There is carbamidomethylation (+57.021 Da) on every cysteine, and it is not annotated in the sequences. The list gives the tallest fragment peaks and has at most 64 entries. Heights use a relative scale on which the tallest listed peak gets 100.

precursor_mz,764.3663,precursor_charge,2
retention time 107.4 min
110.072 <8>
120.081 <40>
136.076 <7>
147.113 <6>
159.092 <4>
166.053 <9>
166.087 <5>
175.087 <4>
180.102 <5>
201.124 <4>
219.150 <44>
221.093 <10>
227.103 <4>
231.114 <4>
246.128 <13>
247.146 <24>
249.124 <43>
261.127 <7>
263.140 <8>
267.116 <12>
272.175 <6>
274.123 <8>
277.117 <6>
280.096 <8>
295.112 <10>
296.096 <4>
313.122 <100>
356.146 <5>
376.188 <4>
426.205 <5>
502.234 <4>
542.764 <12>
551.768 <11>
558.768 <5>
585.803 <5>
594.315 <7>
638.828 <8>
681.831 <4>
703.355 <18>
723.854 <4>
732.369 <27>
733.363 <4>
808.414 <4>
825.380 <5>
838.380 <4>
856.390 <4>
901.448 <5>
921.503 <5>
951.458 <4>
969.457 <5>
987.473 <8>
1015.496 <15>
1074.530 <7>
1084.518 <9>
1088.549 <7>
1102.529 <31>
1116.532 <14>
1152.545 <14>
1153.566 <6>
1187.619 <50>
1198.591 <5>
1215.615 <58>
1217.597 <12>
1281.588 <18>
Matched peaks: imm. F = 120.081; y1 = 166.087; int SI = 201.124; a2 = 219.150; b2 = 247.146; y2-64 = 249.124; int IM[+15.9949] = 261.127; int FE = 277.117; y2-18 = 295.112; y2 = 313.122; b3 = 376.188; y3 = 426.205; b10-18^2 = 542.764; b10^2 = 551.768; b12^2 = 681.831; b6 = 703.355; prec-64^2 = 732.369; y7 = 825.380; b8 = 901.448; b9 = 1015.496; a10 = 1074.530; b10-18 = 1084.518; y10-64 = 1088.549; b10 = 1102.529; y10 = 1152.545; a11 = 1187.619; b11-17 = 1198.591; b11 = 1215.615; y11-64 = 1217.597; y11 = 1281.588
Rank 1: VFEGNRPTNSIM[+15.9949]F, probability 99%
PTMs: oxidation on M12
Chemical formula: C67H102N18O21S
Calculated monoisotopic mass: 1526.7188 Da
Share of listed intensity explained: 74%
Bond coverage: 8 of 12
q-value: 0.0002
Observed mass: 1526.718 Da
Termini: one end was not made by the enzyme

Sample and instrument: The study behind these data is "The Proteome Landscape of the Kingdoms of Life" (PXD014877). Automated in-StageTip (PreOmics iST) lysis, reduction and alkylation at 95 °C, trypsin/LysC digestion; eukaryotic peptides fractionated into 8 high-pH reversed-phase fractions; nanoLC on uPAC micropillar columns, label-free DDA on Q Exactive HF-X. Experimental condition: organism: Gallus gallus; fraction: high-pH fraction 7. The digestion used trypsin. The method of fragmentation was HCD.